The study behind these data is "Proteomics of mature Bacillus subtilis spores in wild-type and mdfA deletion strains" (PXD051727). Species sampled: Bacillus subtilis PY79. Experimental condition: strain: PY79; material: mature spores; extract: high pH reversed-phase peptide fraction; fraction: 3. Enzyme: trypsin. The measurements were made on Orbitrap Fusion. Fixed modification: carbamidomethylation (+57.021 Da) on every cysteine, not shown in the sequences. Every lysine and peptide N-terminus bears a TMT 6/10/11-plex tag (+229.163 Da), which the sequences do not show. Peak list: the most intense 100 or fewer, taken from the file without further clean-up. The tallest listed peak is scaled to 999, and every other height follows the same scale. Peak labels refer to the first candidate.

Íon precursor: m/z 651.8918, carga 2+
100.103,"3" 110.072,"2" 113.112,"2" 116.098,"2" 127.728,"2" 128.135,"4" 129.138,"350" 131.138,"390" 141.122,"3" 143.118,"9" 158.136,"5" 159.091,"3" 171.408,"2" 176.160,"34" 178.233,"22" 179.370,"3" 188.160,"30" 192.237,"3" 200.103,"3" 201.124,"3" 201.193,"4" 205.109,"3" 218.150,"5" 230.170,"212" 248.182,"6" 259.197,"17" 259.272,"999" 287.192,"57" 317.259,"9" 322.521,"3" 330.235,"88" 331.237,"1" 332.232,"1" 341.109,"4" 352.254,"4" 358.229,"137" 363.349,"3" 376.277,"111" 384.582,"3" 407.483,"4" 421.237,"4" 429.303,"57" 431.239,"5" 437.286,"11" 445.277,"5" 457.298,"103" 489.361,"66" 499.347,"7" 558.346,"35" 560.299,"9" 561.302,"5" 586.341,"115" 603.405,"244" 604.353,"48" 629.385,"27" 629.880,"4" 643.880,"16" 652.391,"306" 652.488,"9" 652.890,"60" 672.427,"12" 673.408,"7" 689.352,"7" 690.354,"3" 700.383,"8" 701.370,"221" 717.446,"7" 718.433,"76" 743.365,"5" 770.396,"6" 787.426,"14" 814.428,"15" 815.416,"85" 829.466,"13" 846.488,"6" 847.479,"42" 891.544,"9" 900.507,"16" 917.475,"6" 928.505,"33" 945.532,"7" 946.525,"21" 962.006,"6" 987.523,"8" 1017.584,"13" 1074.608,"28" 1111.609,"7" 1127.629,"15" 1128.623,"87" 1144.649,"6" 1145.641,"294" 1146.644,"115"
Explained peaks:
y1+ +K 376.277
y2+ +L 489.361
y3+ +N 603.405
y4+ +N 717.446
y5+ +E 846.488
b1+ +G 287.192
b2+ +A 358.229
b3+ +V 457.298
b4+ +E 586.341
b5+ +N 700.383
b6+ +N 814.428
y5-NH3+ 829.466
a1+ 259.197
a2+ 330.235
a3+ 429.303
a4+ 558.346
whole tag 230.170
tag reporter 128.135
tag reporter 129.138
tag reporter 131.138
a2+ 13C 331.237
Candidate: GAVENNLK [confident]
Modified residues: only the fixed ones | Molecular formula: C51[13C]8H101N13[15N]2O17 | Theoretical neutral mass: 1301.7709 Da | Precursor mass error: -1.4 ppm | Matched intensity: 42%